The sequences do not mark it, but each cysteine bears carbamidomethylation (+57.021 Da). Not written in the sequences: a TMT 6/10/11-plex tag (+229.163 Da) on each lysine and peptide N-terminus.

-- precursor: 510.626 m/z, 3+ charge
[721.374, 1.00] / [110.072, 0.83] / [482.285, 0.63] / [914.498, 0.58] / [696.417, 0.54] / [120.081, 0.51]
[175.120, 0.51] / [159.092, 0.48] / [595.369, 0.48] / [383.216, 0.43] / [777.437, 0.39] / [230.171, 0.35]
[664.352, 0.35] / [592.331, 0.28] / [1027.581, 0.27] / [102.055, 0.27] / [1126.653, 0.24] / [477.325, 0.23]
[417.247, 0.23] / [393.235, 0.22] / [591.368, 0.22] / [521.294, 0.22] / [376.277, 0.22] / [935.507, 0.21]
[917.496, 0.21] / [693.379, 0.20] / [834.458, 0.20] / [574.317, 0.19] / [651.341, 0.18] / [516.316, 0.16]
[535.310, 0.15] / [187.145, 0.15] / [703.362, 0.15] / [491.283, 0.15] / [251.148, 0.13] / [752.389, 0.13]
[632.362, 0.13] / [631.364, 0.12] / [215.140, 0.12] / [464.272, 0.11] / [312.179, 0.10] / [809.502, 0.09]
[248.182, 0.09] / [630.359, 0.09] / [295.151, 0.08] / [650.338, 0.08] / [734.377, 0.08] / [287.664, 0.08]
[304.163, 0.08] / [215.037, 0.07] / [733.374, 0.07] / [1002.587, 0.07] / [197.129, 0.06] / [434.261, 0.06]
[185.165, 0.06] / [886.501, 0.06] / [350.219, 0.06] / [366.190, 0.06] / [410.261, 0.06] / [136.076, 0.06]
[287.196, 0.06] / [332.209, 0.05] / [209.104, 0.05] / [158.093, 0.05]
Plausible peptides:
1) GFGTELTLVAHR: secure
Chemical formula: C66[13C]4H113N18[15N]O19
Calculated mass: 1528.8565 Da
Matched intensity: 59%
Backbone bonds with an ion: 11 of 11
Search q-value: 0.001
Taxon: Homo sapiens
Precursor neutral mass: 1528.856 Da
Interpreted peaks: {"175.120": "y(1)", "312.179": "y(2)", "383.216": "y(3)", "482.285": "y(4)", "595.369": "y(5)", "696.417": "y(6)", "809.502": "y(7)", "287.196": "b(1)", "434.261": "b(2)", "491.283": "b(3)", "592.331": "b(4)", "721.374": "b(5)", "834.458": "b(6)", "935.507": "b(7)", "158.093": "y(1)-NH3", "295.151": "y(2)-NH3", "366.190": "y(3)-NH3", "464.272": "y(4)-H2O", "574.317": "b(4)-H2O", "703.362": "b(5)-H2O", "917.496": "b(7)-H2O", "693.379": "a(5)", "187.145": "internal-LT-CO", "197.129": "internal-LT-H2O", "209.104": "internal-AH", "215.140": "internal-LT", "102.055": "E immonium", "110.072": "H immonium", "120.081": "F immonium", "230.171": "intact tag"}

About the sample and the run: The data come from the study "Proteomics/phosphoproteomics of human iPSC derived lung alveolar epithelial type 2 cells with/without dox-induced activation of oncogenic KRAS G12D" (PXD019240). The origin of the sample is Homo sapiens. The peptides result from digestion with trypsin. MS instrument: Q Exactive HF-X. Peaks come from MaxQuant's processed lists, in which most multiply charged fragments are given as 1+.